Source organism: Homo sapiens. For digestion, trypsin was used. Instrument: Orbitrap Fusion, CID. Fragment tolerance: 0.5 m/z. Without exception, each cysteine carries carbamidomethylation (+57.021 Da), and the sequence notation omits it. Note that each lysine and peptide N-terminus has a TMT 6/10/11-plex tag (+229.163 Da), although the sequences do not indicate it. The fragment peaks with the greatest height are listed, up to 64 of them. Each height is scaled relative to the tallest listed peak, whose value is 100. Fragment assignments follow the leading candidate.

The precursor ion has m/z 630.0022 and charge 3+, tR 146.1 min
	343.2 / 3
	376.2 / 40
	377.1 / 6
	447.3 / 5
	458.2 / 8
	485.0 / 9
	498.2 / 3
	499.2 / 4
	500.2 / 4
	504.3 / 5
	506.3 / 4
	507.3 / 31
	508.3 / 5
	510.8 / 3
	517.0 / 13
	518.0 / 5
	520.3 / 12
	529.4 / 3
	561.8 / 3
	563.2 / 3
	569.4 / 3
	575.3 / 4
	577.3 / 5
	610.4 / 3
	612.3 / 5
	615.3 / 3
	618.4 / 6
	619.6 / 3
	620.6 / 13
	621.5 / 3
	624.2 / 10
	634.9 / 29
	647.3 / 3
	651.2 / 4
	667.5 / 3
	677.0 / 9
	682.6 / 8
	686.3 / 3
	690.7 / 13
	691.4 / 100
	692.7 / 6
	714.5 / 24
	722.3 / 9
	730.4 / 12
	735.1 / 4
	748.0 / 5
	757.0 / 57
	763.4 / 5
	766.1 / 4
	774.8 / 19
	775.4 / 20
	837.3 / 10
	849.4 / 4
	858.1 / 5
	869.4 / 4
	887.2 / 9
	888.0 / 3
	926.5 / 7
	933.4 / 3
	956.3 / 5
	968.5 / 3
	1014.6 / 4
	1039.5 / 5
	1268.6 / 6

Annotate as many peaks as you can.
376.2 y1 | 506.3 b2 | 507.3 y2 | 508.3 y2 13C | 520.3 b6++ | 563.2 y7++ | 577.3 b7++ | 620.6 y3 | 621.5 y3 13C | 624.2 p-H2O+++ | 634.9 b8++ | 682.6 b9-H2O++ or y9-H2O++ | 691.4 b9++ | 757.0 b10++ | 763.4 b4 | 849.4 y5 | 926.5 b5 | 1039.5 b6 | 1268.6 b8

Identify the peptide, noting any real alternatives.
FEQEYLNDLMK (confidence 99%)

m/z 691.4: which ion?
The signal at m/z 691.4 corresponds to b9++, namely the first 9 residues (FEQEYLNDL), charge 2+.

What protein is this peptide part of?
Lymphocyte antigen 75 (LY75, O60449), residues 536 to 546.

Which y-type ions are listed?
y1, y2, y3, y5 and y7.